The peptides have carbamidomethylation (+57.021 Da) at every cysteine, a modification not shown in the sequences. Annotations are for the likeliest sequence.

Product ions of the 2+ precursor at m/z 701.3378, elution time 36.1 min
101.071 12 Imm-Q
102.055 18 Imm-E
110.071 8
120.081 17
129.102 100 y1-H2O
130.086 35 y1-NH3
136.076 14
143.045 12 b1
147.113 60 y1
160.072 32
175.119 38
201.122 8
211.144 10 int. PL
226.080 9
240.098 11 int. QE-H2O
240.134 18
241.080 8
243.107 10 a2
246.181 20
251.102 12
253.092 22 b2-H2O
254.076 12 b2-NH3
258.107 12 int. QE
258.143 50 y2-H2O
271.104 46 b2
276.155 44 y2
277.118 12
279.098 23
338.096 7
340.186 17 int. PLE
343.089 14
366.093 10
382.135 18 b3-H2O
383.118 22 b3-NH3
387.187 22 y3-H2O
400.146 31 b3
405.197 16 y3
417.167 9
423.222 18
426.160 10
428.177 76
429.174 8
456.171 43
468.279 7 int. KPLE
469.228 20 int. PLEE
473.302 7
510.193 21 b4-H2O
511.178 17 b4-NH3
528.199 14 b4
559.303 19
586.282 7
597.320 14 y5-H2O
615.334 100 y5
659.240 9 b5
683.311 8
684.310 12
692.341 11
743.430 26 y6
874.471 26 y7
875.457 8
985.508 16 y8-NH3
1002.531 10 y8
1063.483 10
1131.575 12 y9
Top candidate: (+27.99)-NQEQMKPLEEK
Reliability: 0.80
Measured neutral mass: 1400.661 Da

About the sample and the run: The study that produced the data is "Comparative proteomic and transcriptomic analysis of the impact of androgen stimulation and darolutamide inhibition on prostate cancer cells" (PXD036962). The sample was prepared from Homo sapiens. Sample details: strain: VCaP; material: prostate cancer cell line. Proteolytic enzyme: trypsin. Fragmentation by HCD; spectra measured on Q Exactive Plus.